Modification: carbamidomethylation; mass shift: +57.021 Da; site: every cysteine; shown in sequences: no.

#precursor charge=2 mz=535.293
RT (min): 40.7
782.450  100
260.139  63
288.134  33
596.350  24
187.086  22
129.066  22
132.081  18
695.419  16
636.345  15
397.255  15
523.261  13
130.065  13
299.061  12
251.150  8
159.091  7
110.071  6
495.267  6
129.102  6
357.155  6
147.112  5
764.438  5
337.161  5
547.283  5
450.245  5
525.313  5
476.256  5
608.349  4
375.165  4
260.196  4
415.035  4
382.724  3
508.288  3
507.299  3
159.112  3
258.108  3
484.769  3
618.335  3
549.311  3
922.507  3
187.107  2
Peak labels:
  147.112 y1
  260.196 y2
  397.255 y3
  525.313 y4
  596.350 y5
  695.419 y6
  782.450 y7
  484.769 y8++
  288.134 b2
  375.165 b3
  129.102 y1-H2O
  507.299 y4-H2O
  508.288 y4-NH3
  764.438 y7-H2O
  382.724 y7-H2O++
  476.256 y8-NH3++
  357.155 b3-H2O
  260.139 a2
  159.112 internal SV-CO
  187.107 internal SV
  251.150 internal HL
  337.161 internal AQH
  450.245 internal AQHL
  110.071 imm(H)
  159.091 imm(W)
Rank 1: TWSVAQHLK, confident, 99%
Mods: none; Chemical formula: C49H76N14O13; Intensity explained: 70%; Bond coverage: 8 of 8; Protein: Lysozyme g-like protein 2 (LYG2, Q86SG7); Precursor neutral mass: 1068.571 Da; Order taken from the database: none

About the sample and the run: Species: Homo sapiens. Fragmentation = HCD.